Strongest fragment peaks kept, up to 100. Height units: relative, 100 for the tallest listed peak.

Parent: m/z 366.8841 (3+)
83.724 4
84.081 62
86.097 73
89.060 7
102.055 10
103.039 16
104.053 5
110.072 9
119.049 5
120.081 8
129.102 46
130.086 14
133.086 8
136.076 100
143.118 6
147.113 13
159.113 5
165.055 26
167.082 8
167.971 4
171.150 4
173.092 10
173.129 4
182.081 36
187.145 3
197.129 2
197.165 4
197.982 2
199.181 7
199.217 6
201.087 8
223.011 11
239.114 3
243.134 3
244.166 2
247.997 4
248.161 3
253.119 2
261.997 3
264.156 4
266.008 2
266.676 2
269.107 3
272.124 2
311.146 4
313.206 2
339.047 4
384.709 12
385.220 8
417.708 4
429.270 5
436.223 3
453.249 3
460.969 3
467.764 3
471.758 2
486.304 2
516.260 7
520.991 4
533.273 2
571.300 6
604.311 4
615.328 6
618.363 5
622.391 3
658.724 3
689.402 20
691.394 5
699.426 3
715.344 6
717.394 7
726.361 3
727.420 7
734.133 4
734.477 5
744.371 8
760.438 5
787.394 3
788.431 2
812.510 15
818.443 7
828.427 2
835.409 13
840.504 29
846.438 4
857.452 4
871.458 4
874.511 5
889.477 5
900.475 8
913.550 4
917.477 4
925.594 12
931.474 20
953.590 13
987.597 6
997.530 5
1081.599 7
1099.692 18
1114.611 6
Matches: {"KILEVMHTK": 0.99}
Modified residues: none
Formula: C49H87N13O13S
Theoretical neutral mass: 1097.6267 Da
Bond coverage: 7 of 8
Protein: Dedicator of cytokinesis protein 11 (DOCK11, Q5JSL3)
Order not fixed by the main ion series: K1-I2
Ions assigned: y1+ at 147.113 | y2+ at 248.161 | y3+ at 385.220 | y4+ at 516.260 | y5+ at 615.328 | y6+ at 744.371 | y7+ at 857.452 | y1-H2O+ at 129.102 | y1-NH3+ at 130.086 | y6-H2O+ at 726.361 | b8-H2O++ at 467.764 | immonium K-NH3 at 84.081 | immonium L/I at 86.097 | immonium E at 102.055 | immonium M at 104.053 | immonium H at 110.072

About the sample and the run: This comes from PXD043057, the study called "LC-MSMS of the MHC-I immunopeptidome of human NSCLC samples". The origin of the sample is Homo sapiens. Sample details: material: lung tumor tissue; clinical group: non-small cell lung carcinoma; extract: MHC class I immunoprecipitation (W6/32), eluted peptides. Protease digestion: not performed. Spectra from orbitrap.